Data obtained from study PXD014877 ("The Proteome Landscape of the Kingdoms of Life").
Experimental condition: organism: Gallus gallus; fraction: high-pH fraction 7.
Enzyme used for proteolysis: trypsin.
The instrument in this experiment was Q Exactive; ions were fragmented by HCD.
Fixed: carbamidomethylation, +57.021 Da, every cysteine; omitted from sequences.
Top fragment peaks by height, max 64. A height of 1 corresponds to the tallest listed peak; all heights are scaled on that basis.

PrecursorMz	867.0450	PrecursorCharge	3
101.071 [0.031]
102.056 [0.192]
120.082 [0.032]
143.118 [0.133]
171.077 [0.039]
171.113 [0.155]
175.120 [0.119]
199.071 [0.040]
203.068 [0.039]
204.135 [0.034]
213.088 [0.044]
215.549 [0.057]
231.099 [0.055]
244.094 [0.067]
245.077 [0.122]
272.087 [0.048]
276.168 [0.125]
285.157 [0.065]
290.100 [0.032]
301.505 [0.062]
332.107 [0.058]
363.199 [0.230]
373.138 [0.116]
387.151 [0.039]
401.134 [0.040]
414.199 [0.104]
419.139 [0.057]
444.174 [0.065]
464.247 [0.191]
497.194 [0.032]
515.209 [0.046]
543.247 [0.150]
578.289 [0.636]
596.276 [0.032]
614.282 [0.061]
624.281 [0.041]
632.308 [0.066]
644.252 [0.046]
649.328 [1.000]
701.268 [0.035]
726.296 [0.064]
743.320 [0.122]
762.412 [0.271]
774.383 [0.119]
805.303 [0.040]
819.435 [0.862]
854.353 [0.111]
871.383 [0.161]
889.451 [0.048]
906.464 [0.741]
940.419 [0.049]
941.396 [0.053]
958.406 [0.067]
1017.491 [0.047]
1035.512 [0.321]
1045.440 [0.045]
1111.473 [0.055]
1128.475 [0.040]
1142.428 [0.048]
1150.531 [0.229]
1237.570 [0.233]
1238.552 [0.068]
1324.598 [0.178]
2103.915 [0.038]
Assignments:
  175.12 y1+ +R
  276.17 y2+ +T
  363.20 y3+ +S
  464.25 y4+ +T
  578.29 y5+ +N
  649.33 y6+ +A
  762.41 y7+ +L
  819.44 y8+ +G
  906.46 y9+ +S
  1035.51 y10+ +E
  1150.53 y11+ +D
  1237.57 y12+ +S
  1324.60 y13+ +S
  171.11 b2+ +VA
  285.16 b3+ +N
  414.20 b4+ +E
  543.25 b5+ +E
  614.28 b6+ +A
  743.32 b7+ +E
  871.38 b8+ +Q
  958.41 b9+ +S
  1045.44 b10+ +S
  632.31 y6-NH3+
  889.45 y9-NH3+
  1017.49 y10-H2O+
  596.28 b6-H2O+
  726.30 b7-NH3+
  854.35 b8-NH3+
  941.40 b9-NH3+
  1128.48 b11-H2O+
  143.12 a2+
  203.07 internal SD
  213.09 internal TE-H2O
  231.10 internal TE
  244.09 internal NE
  245.08 internal DE
  272.09 internal SSD-H2O
  290.10 internal SSD
  332.11 internal SDE
  373.14 internal NEE
  419.14 internal ESSD
  444.17 internal ANEE
  101.07 imm Q
  102.06 imm E
Suggested sequence: VANEEAEQSSTESSDESGLANTSTR
Confidence: 99%
Close rivals: -
Mods: none
Formula: C100H163N31O50
Precursor error: -1.3 ppm
Share of listed intensity explained: 89%
Bonds covered: 22 of 24
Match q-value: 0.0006
From protein: Transient receptor potential cation channel subfamily C member 4 associated protein (TRPC4AP, Q5ZKM6)
Position in protein: 322-346
Species: Gallus gallus